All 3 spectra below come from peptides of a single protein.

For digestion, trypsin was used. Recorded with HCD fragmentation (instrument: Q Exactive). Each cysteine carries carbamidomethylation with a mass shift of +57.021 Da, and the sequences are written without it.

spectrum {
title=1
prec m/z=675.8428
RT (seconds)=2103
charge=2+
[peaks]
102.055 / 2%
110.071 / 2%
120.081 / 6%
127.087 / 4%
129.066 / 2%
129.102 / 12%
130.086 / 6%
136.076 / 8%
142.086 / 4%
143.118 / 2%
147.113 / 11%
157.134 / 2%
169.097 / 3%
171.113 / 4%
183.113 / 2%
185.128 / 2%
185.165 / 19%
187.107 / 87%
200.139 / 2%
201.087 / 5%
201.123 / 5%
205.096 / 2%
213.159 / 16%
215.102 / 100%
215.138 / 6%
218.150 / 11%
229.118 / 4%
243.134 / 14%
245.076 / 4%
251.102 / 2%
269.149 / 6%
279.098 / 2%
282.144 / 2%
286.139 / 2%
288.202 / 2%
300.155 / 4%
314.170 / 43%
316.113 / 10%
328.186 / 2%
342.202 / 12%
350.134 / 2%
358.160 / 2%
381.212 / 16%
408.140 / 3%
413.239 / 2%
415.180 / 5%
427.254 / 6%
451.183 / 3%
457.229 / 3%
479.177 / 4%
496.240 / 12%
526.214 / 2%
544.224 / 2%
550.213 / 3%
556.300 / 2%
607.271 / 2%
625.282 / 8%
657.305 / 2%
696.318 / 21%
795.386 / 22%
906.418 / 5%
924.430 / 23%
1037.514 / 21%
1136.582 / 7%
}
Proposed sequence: DVVLEVAEDYAK
P(correct): 99%
Identified fragments: imm(E) at 102.055; y(1)-H2O at 129.102; y(1)-NH3 at 130.086; imm(Y) at 136.076; int. VA-CO at 143.118; y(1) at 147.113; int. VA at 171.113; int. VL-CO at 185.165; a(2) at 187.107; y(2)-H2O at 200.139; int. AE at 201.087; y(2)-NH3 at 201.123; int. VL at 213.159; b(2) at 215.102; int. LE-CO at 215.138; y(2) at 218.150; int. EV at 229.118; int. LE at 243.134; int. ED at 245.076; int. DY-CO at 251.102; int. DY at 279.098; int. EVA-H2O at 282.144; int. EVA at 300.155; b(3) at 314.170; int. AED at 316.113; int. VLE at 342.202; int. DYA at 350.134; y(3) at 381.212; int. EDY at 408.140; int. LEVA at 413.239; int. VAED at 415.180; b(4) at 427.254; int. AEDY at 479.177; y(4) at 496.240; b(5) at 556.300; y(5)-H2O at 607.271; y(5) at 625.282; y(6) at 696.318; y(7) at 795.386; y(8)-H2O at 906.418; y(8) at 924.430; y(9) at 1037.514; y(10) at 1136.582

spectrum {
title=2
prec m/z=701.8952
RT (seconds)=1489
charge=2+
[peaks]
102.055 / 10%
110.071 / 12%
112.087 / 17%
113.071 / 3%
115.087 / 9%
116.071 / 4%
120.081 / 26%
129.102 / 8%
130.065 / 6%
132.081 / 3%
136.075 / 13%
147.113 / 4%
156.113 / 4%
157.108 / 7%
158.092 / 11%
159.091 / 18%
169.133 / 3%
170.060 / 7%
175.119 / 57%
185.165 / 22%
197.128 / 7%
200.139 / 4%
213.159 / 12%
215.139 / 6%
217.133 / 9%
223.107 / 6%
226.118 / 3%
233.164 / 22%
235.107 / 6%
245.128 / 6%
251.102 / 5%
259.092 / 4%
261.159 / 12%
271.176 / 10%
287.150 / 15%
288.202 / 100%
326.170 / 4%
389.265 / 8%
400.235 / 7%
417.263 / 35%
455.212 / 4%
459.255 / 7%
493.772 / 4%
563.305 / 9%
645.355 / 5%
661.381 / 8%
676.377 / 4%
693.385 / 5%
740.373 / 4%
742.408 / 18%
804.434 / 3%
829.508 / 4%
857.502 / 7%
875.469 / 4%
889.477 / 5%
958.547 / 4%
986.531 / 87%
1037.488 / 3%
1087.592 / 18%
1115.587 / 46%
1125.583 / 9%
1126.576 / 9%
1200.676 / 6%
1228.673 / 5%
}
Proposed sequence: LFRPFPVEEIR
P(correct): 99%
Identified fragments: imm(E) at 102.055; imm(R-NH3) at 112.087; imm(F) at 120.081; y(1)-H2O at 157.108; y(1)-NH3 at 158.092; int. PV-CO at 169.133; y(1) at 175.119; int. PV at 197.128; int. PF-CO at 217.133; a(2) at 233.164; int. PF at 245.128; int. EE at 259.092; b(2) at 261.159; y(2)-NH3 at 271.176; y(2) at 288.202; int. PVE at 326.170; a(3) at 389.265; b(3)-NH3 at 400.235; b(3) at 417.263; int. PVEE at 455.212; b(8)++ at 493.772; y(9)-NH3++ at 563.305; y(5) at 645.355; b(5) at 661.381; prec-NH3++ at 693.385; y(6) at 742.408; a(7) at 829.508; b(7) at 857.502; y(7) at 889.477; a(9) at 1087.592; b(9) at 1115.587; a(10) at 1200.676; b(10) at 1228.673

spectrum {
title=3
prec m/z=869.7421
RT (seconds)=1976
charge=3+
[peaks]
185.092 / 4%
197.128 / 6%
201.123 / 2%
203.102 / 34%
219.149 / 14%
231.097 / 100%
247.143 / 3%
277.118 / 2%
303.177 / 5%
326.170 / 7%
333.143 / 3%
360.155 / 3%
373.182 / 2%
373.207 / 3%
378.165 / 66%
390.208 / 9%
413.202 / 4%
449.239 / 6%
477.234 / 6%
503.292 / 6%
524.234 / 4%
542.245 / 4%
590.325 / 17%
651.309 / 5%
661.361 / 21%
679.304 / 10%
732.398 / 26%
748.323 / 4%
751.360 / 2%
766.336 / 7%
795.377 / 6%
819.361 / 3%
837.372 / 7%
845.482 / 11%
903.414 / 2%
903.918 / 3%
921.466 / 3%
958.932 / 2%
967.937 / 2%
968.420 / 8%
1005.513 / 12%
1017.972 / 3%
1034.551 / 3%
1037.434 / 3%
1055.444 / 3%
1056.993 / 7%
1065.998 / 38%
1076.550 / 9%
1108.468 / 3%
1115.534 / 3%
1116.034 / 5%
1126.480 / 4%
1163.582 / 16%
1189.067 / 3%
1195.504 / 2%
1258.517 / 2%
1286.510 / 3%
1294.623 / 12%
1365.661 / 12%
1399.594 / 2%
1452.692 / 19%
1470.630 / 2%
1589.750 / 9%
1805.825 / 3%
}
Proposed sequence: TEFVPVESEHSAMSACLAASLSGAR
P(correct): 99%
Identified fragments: int. VP at 197.128; int. SL at 201.123; a(2) at 203.102; int. FV-CO at 219.149; b(2) at 231.097; int. FV at 247.143; int. EF at 277.118; y(3) at 303.177; int. PVE at 326.170; b(3)-H2O at 360.155; y(4)-NH3 at 373.182; b(3) at 378.165; y(4) at 390.208; int. PVES at 413.202; a(4) at 449.239; b(4) at 477.234; y(5) at 503.292; int. PVESE at 542.245; y(6) at 590.325; y(7) at 661.361; int. PVESEH at 679.304; y(8) at 732.398; b(14)++ at 766.336; y(16)++ at 795.377; y(9) at 845.482; y(18)++ at 903.414; y(18)++ isotope at 903.918; y(19)-H2O++ at 958.932; y(19)++ at 967.937; y(10) at 1005.513; y(21)-H2O++ at 1056.993; y(21)++ at 1065.998; y(11) at 1076.550; y(22)++ at 1115.534; y(22)++ isotope at 1116.034; y(12) at 1163.582; y(23)++ at 1189.067; y(13) at 1294.623; y(14) at 1365.661; y(15) at 1452.692; y(16) at 1589.750; y(18) at 1805.825
Probable co-eluting peptide: TCNCGILGLGSSFPEK, 2+, precursor 870.41. Ions: y(3) at 373.207; y(7) at 751.360; y(9) at 921.466; y(10) at 1034.551

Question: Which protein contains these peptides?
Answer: Pyruvate synthase subunit PorA (Pyruvate oxidoreductasealpha chain) (POR) (Pyruvic-ferredoxin oxidoreductase subunit alpha) (COPRO5265_1197, B5Y9Q8, Coprothermobacter proteolyticus).

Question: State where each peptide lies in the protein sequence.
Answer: TEFVPVESEHSAMSACLAASLSGAR (49-73), DVVLEVAEDYAK (233-244), LFRPFPVEEIR (296-306).

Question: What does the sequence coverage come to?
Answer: Coverage 12% (48/392 residues).